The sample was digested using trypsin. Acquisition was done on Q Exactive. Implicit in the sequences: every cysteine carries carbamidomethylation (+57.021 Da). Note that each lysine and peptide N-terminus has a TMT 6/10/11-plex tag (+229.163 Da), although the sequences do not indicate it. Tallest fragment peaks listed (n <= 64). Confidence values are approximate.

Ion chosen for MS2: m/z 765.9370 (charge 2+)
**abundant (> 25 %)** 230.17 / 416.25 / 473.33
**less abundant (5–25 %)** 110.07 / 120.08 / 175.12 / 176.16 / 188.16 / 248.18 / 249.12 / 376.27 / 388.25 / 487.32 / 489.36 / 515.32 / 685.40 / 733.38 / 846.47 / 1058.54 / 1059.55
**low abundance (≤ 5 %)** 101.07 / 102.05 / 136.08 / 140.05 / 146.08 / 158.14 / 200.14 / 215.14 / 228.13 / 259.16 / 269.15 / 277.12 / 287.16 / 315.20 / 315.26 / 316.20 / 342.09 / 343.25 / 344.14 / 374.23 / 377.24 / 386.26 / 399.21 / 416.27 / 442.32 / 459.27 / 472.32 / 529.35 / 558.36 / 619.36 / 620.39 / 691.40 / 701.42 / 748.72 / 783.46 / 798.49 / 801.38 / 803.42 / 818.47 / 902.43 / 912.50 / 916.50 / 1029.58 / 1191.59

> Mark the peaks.
- 376.27: y1
- 473.33: y2
- 685.40: y4
- 798.49: y5
- 416.25: b1
- 515.32: b2
- 733.38: b3
- 846.47: b4
- 1058.54: b6
- 388.25: a1
- 487.32: a2
- 818.47: a4
- 230.17: whole tag

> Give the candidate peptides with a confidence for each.
WVW[Dioxidation]IPDPK [highly likely, 90%]

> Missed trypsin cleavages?
No missed sites.

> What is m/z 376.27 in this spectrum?
What appears at m/z 376.27 is y1, namely the last residue (K), charge 1+.

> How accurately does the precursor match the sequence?
By calculation the m/z is 765.9397, which means an error of -3.5 ppm.